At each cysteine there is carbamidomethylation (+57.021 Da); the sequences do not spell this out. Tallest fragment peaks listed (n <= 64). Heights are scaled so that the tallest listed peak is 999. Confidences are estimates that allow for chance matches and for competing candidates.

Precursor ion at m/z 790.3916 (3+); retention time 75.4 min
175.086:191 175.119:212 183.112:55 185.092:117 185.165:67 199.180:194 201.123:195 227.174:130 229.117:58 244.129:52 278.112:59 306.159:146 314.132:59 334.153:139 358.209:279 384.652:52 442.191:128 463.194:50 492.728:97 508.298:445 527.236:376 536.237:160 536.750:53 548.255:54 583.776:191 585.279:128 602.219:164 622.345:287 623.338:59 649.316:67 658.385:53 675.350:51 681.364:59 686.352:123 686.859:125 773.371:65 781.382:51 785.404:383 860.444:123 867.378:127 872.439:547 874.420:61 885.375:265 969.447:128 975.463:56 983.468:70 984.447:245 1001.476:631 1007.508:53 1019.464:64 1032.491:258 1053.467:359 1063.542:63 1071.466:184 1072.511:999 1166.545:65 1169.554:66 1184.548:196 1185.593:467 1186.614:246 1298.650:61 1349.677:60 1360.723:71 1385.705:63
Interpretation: SPEQCPSVVSLLAESYNPHVR - 0.98
PTMs: only the fixed ones
Precursor error: +2.0 ppm
Matched intensity: 63%
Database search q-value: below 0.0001
From protein: 26S proteasome non-ATPase regulatory subunit 1 (100114985, A0A7M7LUF2)
Residues: 647-667
Stretches of unproven order: S1-P2, P6-V8, P18-V20
Fragment ions: y(1) 175.119; internal-SL-H2O 183.112; b(2) 185.092; internal-LL-CO 199.180; internal-SL 201.123; internal-LL 227.174; internal-YN 278.112; b(3) 314.132; b(4) 442.191; y(8)-NH3++ 492.728; y(4) 508.298; b(5) 602.219; y(5) 622.345; y(6) 785.404; b(8)-H2O 867.378; y(7) 872.439; b(8) 885.375; y(8)-H2O 983.468; b(9) 984.447; y(8) 1001.476; b(10)-H2O 1053.467; b(10) 1071.466; y(9) 1072.511; b(11)-H2O 1166.545; b(11) 1184.548; y(10) 1185.593; y(12) 1385.705

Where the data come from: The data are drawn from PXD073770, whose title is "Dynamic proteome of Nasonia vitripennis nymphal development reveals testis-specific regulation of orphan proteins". Sampled organism(s): Nasonia vitripennis. The protease used was trypsin. What were the spectra measured on? Q Exactive HF.